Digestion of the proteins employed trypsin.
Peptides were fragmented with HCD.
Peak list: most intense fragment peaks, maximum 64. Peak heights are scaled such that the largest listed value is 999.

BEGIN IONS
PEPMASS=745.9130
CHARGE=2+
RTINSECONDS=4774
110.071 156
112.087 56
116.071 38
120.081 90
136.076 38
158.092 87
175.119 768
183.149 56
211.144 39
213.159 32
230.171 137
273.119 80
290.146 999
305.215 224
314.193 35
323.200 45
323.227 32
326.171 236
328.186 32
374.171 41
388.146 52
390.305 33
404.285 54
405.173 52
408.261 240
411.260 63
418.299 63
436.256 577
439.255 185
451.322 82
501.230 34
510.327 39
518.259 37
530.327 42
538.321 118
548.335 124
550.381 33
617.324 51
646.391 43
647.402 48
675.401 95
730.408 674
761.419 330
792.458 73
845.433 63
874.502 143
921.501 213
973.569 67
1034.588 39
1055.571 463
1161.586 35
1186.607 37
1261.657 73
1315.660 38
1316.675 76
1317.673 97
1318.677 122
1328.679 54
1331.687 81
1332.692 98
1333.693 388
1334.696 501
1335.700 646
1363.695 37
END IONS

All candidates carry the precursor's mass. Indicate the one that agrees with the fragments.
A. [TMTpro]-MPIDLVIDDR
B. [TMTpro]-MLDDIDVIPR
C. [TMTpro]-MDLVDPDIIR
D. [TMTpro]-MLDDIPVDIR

Answer A: [TMTpro]-MPIDLVIDDR.

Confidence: firm, 99%
Fragment annotation: 290.15 y2 | 175.12 y1 | 730.41 y6 | 436.26 b1 | 1055.57 y9 | 761.42 b4 | 408.26 a1 | 326.17 int PID | 305.22 cleaved tag | 439.26 int PIDL | 874.50 b5 | 538.32 int PIDLV | 158.09 y1-NH3 | 273.12 y2-NH3 | 973.57 b6 | 845.43 y7 | 112.09 immonium R-NH3 | 183.15 int PI-CO | 388.15 y3-NH3 | 405.17 y3 | 617.32 y5 | 646.39 b3 | 211.14 int PI | 518.26 y4 | 501.23 y4-NH3 | 213.16 int LV | 328.19 int DLV